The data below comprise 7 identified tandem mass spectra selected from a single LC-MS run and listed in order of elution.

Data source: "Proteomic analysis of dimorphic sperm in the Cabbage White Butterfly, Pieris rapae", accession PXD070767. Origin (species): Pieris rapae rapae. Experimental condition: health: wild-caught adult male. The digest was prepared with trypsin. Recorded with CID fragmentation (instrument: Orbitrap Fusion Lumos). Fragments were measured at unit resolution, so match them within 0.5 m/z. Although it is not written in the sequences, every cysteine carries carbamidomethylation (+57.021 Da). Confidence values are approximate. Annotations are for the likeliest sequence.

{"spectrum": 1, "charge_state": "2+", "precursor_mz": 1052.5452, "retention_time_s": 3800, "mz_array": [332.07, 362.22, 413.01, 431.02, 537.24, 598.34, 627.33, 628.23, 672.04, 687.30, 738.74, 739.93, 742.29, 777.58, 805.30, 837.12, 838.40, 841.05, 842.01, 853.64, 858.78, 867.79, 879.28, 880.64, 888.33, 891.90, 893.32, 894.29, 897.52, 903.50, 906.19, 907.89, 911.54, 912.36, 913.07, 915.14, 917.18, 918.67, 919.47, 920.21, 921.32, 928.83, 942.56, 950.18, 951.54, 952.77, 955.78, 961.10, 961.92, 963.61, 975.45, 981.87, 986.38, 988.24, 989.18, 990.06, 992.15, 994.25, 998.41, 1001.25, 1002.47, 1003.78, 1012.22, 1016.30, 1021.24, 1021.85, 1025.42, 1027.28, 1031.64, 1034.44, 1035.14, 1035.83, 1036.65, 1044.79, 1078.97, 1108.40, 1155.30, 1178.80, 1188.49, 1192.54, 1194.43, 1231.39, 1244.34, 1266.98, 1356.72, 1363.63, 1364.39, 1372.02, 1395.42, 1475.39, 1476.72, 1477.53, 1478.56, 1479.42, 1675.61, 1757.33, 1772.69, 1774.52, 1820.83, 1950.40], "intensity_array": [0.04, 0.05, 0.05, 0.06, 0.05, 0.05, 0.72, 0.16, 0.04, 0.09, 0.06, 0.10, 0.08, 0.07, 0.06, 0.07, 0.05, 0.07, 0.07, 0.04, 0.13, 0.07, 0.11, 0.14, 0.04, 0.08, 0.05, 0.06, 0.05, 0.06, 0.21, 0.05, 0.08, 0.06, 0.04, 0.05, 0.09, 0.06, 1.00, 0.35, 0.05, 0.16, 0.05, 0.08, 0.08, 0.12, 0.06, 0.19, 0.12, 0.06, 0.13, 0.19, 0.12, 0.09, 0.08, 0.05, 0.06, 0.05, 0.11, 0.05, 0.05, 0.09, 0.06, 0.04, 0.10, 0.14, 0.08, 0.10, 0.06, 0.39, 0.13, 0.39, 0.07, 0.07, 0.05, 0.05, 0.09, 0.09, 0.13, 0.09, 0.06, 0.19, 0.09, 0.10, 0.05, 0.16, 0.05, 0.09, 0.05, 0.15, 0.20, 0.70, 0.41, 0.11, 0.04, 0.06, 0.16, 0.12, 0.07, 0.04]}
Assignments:
- 332.07: y3 +QGK
- 431.02: y4 +V
- 627.33: y6 +PV
- 742.29: y7 +D
- 1475.39: y14
- 1820.83: y17 +CAN
- 950.18: b9
- 1192.54: b11 +LE
- 1477.53: b14 +AVD
- 1772.69: b17 +PVV
- 413.01: y4-H2O
- 894.29: y9-H2O
- 628.23: y6 iso1
- 1478.56: b14 iso1
Proposed peptides:
1. LAVCANPSHLEAVDPVVQGK - fairly high, 90%

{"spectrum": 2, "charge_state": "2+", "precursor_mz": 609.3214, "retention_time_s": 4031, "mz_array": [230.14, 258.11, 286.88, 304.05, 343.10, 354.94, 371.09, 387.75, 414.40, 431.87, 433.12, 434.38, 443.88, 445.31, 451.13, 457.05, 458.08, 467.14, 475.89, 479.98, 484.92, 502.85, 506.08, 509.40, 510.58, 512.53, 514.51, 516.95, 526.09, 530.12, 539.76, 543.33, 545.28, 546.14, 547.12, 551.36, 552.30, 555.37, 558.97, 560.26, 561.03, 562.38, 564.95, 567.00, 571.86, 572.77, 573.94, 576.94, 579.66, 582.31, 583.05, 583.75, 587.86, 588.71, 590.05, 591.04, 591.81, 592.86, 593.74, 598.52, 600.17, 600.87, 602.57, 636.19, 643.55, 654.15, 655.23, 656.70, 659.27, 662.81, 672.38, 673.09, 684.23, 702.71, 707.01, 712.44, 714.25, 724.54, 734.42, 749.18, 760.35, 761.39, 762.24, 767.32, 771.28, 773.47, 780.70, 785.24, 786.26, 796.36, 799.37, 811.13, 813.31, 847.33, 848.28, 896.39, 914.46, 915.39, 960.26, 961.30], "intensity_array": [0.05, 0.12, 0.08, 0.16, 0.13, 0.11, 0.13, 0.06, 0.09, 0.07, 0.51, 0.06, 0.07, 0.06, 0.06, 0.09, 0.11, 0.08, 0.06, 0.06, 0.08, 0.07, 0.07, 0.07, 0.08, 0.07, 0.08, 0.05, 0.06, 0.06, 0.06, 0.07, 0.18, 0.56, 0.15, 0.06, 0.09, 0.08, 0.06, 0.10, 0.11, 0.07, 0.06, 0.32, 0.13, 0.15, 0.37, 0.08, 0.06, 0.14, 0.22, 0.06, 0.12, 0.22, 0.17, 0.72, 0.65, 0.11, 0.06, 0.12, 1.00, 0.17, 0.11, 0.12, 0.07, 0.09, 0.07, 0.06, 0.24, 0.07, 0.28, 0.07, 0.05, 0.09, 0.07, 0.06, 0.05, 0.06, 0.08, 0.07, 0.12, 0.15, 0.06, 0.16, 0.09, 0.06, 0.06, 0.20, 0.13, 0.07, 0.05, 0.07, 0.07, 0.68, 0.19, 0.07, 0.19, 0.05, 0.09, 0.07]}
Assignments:
- 304.05: y2 +ER
- 433.12: y3 +E
- 546.14: y4 +L
- 659.27: y5 +I
- 760.35: y6 +T
- 847.33: y7 +S
- 545.28: y9^2+ +EI
- 258.11: b3 +GAE
- 371.09: b4 +I
- 458.08: b5 +S
- 672.38: b7 +TI
- 914.46: b9 +LE
- 654.15: b7-H2O
- 767.32: b8-H2O
- 896.39: b9-H2O
- 343.10: a4
- 600.17: precursor-H2O^2+
- 547.12: y4 iso1
- 848.28: y7 iso1
- 915.39: b9 iso1
Proposed peptides:
1. GAEISTILEER - high, 99%

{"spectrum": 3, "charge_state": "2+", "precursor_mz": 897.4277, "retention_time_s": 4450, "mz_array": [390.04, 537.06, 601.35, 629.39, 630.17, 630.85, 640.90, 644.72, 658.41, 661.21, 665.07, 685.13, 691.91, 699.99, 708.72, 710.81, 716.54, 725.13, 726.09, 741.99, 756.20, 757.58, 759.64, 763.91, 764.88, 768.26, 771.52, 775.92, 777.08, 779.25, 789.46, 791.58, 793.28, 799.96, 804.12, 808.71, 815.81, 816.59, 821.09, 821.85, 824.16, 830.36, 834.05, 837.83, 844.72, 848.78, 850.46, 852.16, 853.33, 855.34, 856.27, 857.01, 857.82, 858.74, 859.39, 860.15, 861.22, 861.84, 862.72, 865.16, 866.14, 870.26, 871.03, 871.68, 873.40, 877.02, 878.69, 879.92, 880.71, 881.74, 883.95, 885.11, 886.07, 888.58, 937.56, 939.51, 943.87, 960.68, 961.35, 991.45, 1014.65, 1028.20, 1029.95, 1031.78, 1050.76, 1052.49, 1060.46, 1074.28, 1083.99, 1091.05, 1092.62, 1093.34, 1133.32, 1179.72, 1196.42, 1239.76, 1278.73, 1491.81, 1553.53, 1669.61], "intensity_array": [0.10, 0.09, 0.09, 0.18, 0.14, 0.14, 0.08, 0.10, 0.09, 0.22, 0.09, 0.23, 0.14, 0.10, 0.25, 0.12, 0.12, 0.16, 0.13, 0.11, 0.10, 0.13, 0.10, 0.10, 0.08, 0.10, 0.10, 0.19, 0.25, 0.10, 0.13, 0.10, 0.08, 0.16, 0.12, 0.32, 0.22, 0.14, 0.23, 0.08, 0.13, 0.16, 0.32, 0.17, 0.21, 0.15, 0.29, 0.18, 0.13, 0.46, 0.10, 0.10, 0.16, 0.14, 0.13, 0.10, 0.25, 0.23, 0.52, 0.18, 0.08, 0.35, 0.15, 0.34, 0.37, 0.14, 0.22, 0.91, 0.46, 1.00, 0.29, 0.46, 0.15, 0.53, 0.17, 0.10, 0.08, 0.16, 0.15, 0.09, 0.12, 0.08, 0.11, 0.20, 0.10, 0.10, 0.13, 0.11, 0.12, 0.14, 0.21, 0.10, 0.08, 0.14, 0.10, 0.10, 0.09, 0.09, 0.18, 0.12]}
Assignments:
- 601.35: y5
- 777.08: y14^2+
- 1092.62: y10 or b10
Proposed peptides:
1. QLCDNAGFDATNLLNK - fairly high, 90%

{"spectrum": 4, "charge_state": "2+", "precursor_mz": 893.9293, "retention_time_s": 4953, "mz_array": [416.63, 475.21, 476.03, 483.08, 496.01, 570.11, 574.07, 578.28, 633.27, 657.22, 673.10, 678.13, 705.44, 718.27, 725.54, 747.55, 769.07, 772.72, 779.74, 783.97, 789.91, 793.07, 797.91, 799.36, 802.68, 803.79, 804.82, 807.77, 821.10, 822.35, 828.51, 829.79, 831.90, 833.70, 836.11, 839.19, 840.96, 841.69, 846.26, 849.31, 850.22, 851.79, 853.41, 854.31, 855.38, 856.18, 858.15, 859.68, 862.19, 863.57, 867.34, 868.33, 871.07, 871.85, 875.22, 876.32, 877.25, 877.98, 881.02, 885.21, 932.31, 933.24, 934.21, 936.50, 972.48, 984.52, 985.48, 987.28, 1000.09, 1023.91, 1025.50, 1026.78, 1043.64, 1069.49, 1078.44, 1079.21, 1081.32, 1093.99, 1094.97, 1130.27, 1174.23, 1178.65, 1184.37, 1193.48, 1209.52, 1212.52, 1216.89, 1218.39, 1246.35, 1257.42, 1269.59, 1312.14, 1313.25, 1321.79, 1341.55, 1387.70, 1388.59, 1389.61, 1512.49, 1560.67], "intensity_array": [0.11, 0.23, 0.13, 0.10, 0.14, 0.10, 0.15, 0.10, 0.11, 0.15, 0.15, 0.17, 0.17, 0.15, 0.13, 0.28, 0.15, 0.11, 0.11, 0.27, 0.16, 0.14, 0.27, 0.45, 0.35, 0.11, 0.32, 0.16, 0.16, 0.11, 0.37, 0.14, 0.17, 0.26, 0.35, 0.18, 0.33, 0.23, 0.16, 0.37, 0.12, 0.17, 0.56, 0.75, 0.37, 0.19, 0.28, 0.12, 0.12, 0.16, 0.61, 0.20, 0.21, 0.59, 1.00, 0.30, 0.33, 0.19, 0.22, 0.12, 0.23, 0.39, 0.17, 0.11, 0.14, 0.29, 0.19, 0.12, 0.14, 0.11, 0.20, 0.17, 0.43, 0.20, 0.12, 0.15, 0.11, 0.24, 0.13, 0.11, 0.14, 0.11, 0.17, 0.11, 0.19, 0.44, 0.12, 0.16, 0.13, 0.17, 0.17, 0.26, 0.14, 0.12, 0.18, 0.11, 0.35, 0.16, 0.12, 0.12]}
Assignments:
- 475.21: y4
- 574.07: y5 +V
- 933.24: y8 +PYV
- 854.31: b7
- 1512.49: b13
- 673.10: y6 or b6-H2O
- 836.11: y7 or y14^2+
- 855.38: b7 iso1
- 934.21: y8 iso1
Proposed peptides:
1. DAM[+15.9949]IEDYPYVVSIQK - fairly high, 90%

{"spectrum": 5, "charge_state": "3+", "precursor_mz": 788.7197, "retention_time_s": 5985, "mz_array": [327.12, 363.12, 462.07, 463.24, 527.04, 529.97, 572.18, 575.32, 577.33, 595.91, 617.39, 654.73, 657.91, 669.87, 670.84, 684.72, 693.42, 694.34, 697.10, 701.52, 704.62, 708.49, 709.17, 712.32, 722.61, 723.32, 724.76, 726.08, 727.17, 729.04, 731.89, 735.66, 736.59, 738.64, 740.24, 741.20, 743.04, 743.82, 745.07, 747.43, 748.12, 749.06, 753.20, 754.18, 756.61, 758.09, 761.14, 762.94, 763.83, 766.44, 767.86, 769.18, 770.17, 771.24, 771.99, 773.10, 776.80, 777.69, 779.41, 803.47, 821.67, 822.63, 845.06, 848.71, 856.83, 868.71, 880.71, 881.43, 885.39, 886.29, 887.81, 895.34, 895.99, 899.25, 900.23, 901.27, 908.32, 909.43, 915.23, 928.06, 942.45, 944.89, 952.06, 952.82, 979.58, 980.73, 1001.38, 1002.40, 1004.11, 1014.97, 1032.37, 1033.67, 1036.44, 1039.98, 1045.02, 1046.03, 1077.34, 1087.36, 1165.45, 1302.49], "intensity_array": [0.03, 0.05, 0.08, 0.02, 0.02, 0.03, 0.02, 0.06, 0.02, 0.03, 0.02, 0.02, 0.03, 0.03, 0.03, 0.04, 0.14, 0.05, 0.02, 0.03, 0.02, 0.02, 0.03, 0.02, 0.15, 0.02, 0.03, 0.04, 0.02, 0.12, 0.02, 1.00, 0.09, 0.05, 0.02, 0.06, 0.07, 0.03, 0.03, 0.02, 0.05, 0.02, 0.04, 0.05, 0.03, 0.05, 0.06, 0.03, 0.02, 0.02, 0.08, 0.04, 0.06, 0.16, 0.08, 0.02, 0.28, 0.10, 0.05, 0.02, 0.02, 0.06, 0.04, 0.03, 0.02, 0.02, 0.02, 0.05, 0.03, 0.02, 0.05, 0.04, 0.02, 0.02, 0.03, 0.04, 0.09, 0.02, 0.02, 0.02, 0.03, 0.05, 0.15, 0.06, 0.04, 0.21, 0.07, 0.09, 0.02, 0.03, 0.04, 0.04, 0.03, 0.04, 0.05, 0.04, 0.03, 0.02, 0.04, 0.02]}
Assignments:
- 363.12: y3 +STR
- 575.32: y5 +IV
- 722.61: y6 +F
- 908.32: y8 +GE
- 979.58: y9 +A
- 1165.45: y11 +DA
- 572.18: b5
- 693.42: b13^2+
- 729.04: b14^2+ +A
- 952.06: b18^2+
- 909.43: y8 iso1
Proposed peptides:
1. NWGDVETLGNLDAAGEFIVSTR - fairly high, 90%

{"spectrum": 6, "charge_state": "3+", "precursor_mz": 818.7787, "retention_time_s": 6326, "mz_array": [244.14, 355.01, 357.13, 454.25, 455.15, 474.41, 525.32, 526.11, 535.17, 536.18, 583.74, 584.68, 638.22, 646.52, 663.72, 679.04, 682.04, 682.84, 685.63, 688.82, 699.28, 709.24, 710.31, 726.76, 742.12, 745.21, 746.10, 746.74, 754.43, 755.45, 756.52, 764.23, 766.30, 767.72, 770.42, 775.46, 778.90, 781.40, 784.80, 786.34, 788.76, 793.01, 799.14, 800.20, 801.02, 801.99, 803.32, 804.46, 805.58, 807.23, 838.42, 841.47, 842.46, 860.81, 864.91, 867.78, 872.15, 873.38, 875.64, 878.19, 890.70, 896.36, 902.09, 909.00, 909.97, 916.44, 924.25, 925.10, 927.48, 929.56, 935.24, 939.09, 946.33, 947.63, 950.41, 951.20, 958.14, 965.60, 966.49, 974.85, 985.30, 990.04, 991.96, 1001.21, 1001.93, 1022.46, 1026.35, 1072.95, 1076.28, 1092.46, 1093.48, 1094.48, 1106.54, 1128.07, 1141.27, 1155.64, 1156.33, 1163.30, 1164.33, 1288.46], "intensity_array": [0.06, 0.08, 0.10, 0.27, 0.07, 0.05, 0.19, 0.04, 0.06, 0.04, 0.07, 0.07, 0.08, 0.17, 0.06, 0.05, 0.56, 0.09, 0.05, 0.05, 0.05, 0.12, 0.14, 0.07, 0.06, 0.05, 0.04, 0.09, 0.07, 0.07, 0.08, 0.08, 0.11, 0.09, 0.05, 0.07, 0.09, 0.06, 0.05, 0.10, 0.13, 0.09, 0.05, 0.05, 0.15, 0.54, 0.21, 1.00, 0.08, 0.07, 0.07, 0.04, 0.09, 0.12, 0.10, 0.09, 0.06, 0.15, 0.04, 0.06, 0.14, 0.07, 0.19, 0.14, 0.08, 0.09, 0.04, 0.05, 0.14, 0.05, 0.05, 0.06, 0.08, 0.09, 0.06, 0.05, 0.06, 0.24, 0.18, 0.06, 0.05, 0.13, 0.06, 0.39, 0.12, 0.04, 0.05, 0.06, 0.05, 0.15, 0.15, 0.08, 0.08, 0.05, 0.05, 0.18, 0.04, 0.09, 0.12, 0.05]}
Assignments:
- 244.14: y2 +PK
- 357.13: y3 +L
- 454.25: y4 +P
- 525.32: y5 +A
- 838.42: y8 +EAL
- 966.49: y9 +Q
- 646.52: y12^2+ +PDL
- 682.04: y13^2+ +A
- 755.45: y14^2+ +F
- 860.81: y16^2+ +PL
- 1092.46: b10
- 873.38: b16^2+
- 965.60: b18^2+ +AL
- 1001.21: b19^2+ +A
- 1106.54: b21^2+ +PL
- 927.48: b9-H2O
- 804.46: a8
- 455.15: y4 iso1
Proposed peptides:
1. SLYLSGNPLFAPDLQEALAPLPK - high, 99%

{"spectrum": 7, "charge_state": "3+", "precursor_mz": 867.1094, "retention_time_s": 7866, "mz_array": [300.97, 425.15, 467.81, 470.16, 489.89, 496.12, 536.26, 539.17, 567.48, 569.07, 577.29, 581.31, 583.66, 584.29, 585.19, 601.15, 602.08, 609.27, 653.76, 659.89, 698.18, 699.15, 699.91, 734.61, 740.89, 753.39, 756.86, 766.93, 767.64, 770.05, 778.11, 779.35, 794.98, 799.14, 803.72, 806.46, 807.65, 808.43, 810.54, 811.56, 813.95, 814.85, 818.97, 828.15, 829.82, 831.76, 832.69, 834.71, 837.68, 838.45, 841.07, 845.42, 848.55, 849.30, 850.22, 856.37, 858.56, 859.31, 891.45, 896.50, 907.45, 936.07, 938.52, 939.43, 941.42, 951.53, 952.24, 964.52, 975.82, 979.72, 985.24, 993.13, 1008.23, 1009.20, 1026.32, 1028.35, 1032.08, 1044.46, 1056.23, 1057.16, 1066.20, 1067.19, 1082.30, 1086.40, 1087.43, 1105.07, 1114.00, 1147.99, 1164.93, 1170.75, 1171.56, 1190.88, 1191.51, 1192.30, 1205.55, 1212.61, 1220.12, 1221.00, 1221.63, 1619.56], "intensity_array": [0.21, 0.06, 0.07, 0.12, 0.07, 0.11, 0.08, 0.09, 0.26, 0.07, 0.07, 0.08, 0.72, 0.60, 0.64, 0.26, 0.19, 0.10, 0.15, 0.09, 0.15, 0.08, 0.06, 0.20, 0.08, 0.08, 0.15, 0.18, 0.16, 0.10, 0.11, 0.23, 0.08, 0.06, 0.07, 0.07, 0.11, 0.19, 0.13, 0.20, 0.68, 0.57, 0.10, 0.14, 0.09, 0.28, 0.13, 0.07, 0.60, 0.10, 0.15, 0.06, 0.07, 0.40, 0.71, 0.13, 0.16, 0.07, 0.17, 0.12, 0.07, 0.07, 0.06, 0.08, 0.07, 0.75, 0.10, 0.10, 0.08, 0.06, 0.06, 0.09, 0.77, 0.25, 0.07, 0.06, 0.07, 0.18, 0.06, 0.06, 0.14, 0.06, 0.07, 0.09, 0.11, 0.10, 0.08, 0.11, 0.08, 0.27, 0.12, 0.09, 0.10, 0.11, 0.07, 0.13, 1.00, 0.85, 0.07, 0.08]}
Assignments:
- 470.16: y5
- 585.19: y6 +D
- 698.18: y7 +L
- 811.56: y8 +I
- 939.43: y9 +Q
- 1044.46: b10
- 1191.51: b11 +F
- 653.76: b12^2+ +N
- 766.93: b14^2+ +QV
- 951.53: b17^2+ +QQI
- 1008.23: b18^2+ +L
- 1114.00: b20^2+ +DP
- 1170.75: b21^2+ +L
- 1220.12: b22^2+ +V
- 1105.07: b20-H2O^2+
- 699.15: y7 iso1
Proposed peptides:
1. INAEDSVDSIFNQVQQILDPLVAA - fairly high, 90%